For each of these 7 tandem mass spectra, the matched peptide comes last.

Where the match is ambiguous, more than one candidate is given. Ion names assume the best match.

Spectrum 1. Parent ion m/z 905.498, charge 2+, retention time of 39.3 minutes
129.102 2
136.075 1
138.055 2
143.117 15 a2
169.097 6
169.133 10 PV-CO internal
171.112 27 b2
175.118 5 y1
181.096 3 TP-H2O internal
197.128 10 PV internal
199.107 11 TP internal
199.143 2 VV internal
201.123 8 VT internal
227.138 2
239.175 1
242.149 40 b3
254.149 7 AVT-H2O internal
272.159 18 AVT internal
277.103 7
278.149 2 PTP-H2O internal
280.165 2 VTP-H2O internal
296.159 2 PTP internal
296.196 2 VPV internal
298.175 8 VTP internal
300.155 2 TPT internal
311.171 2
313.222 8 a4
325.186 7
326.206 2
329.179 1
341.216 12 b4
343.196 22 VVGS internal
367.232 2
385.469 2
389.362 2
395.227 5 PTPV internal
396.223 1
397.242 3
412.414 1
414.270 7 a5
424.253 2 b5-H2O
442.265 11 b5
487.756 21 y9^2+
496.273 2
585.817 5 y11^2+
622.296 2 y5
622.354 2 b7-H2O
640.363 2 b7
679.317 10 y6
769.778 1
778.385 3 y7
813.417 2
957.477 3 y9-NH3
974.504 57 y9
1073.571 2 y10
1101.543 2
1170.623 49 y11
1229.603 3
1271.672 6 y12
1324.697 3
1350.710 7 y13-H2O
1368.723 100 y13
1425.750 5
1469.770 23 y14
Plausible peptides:
#1 GLAVTPTPVPVVGSQMTR (prob. 99%)
Mods: none

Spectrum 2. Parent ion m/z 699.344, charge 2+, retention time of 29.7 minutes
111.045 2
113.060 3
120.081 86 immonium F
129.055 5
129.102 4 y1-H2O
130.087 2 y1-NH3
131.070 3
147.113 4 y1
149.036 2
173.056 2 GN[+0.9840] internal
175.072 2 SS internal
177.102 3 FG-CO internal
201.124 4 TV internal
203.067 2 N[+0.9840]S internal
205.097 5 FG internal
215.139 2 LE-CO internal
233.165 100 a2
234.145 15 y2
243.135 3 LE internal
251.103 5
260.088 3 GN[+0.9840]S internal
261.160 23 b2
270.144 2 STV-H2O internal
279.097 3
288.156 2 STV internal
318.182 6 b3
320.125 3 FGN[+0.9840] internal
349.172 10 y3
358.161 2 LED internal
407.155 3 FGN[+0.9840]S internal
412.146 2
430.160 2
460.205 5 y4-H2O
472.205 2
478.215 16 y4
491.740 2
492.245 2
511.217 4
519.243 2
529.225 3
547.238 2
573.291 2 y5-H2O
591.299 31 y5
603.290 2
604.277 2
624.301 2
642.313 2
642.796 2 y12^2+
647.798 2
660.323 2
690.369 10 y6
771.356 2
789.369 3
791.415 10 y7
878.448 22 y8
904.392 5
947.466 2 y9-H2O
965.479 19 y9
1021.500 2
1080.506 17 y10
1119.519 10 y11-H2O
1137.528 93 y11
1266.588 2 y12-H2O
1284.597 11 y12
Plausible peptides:
#1 LFGN[+0.9840]SSTVLEDSK (prob. 99%)
Mods: deamidation on N4

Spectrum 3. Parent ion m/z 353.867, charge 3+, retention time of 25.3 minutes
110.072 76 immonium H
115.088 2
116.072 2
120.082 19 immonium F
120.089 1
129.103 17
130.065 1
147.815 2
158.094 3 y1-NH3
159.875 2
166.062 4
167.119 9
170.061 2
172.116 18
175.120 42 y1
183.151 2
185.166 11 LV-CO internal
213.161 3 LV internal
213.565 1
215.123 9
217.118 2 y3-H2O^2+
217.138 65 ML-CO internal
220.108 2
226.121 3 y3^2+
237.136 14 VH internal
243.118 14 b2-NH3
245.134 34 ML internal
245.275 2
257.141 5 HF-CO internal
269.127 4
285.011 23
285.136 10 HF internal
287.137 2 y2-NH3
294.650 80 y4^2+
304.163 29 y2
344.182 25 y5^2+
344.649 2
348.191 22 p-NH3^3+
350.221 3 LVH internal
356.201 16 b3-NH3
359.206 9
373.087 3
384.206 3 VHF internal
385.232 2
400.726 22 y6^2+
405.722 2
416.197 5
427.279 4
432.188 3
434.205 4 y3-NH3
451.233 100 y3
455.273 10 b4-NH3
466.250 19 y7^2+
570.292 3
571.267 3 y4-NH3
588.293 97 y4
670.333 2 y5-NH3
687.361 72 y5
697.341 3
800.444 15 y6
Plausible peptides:
#1 KMLVHFER (prob. 99%)
Mods: none

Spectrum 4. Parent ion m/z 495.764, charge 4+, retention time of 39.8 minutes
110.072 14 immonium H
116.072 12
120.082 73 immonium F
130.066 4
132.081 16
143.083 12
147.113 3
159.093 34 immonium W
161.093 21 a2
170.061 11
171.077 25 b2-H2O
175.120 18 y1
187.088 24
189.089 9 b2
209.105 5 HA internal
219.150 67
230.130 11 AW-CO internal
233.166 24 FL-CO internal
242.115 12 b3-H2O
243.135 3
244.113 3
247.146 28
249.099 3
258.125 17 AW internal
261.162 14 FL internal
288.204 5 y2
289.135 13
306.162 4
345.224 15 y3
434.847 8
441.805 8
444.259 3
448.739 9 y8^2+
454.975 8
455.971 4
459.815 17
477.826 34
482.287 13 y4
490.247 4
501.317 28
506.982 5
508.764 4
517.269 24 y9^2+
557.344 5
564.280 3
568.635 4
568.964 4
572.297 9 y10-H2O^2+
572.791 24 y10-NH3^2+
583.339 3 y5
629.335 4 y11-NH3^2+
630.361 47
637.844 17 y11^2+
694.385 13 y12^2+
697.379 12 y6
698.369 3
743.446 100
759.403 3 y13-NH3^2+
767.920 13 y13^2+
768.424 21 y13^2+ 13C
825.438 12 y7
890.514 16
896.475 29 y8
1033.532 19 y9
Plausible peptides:
#1 TSAWFLLQHAQNTHGLR (prob. 99%)
Mods: none

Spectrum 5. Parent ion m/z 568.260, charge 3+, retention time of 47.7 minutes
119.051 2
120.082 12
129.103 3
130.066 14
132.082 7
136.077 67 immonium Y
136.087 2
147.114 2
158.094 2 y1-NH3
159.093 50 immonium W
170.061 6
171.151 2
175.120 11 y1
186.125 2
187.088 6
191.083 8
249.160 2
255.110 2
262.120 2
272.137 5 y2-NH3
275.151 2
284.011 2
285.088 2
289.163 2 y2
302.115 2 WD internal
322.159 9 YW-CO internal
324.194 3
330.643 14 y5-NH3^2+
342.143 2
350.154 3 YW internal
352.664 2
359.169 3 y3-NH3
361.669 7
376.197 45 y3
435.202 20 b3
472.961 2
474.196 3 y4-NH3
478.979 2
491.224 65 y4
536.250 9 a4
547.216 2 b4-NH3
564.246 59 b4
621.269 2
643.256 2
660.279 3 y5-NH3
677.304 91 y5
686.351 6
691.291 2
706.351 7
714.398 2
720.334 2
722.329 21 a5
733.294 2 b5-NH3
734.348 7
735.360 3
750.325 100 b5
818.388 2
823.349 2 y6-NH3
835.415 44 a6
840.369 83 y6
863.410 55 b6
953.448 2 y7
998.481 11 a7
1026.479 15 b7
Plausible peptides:
#1 RYDEWIYWDSNR (prob. 90%)
Mods: none

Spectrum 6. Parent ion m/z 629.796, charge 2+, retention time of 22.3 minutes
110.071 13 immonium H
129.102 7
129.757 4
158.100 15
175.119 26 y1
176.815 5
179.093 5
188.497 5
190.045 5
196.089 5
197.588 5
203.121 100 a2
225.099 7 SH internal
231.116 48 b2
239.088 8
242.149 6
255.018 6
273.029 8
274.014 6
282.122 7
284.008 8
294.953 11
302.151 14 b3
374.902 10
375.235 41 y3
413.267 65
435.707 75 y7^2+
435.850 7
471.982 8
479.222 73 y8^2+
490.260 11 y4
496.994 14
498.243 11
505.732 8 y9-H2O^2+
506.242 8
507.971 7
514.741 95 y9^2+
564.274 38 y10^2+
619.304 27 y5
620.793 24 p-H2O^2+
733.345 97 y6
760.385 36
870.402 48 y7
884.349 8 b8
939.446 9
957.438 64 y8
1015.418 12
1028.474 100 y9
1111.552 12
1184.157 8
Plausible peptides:
#1 MVASHNEDTVR (prob. 99%)
Mods: none

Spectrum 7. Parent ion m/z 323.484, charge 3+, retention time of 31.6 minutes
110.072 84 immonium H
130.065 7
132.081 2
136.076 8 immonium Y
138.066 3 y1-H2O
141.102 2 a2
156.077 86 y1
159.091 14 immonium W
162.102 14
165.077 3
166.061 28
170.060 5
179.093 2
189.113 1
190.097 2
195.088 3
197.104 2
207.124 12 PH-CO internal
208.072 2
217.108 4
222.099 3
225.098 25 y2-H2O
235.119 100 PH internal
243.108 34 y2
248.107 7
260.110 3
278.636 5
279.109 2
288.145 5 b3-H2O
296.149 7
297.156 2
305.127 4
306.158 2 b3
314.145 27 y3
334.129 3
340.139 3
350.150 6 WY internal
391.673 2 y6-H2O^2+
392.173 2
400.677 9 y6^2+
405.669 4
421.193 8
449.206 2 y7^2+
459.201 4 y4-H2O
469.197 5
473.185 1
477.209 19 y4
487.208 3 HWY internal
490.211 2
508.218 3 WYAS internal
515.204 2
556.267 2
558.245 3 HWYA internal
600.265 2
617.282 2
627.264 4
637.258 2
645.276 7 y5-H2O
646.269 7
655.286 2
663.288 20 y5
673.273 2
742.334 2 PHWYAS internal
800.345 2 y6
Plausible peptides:
#1 APHWYASH (prob. 99%)
Mods: none

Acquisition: Sample source (organism): Homo sapiens. The experiment used HCD for fragmentation.